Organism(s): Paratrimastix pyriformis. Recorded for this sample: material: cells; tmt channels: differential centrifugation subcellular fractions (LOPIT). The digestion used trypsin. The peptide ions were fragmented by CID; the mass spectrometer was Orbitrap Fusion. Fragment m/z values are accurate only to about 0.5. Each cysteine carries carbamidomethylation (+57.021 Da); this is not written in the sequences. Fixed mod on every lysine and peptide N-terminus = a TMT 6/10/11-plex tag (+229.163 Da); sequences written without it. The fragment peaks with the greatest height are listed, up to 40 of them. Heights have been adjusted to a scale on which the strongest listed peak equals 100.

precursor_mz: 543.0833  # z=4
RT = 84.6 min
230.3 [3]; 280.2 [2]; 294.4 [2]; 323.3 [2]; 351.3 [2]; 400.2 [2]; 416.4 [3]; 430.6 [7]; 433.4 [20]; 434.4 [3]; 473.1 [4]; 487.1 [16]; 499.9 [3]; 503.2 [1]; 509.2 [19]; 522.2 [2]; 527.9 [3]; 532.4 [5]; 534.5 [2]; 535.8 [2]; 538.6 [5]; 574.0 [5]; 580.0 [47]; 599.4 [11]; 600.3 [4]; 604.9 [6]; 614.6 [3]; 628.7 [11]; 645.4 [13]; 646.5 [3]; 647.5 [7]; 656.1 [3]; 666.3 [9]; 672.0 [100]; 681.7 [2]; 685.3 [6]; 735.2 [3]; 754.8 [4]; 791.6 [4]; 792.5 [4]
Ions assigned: {"b11+++": 580.0, "y2": 433.4, "b9+++": 509.2, "b5++": 487.1, "y4": 645.4, "y8++": 599.4, "b7++": 628.7, "y11++": 735.2, "y9++": 656.1, "y4 isotope": 646.5, "y2 isotope": 434.4}
Candidate sequences: {"KNGTLPWLRPDGK": "99%"}
Chemical formula: C91[13C]12H168N23[15N]3O24
Calculated monoisotopic mass: 2168.3038 Da
Bonds covered: 6 of 12
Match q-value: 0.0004
Organism: Paratrimastix pyriformis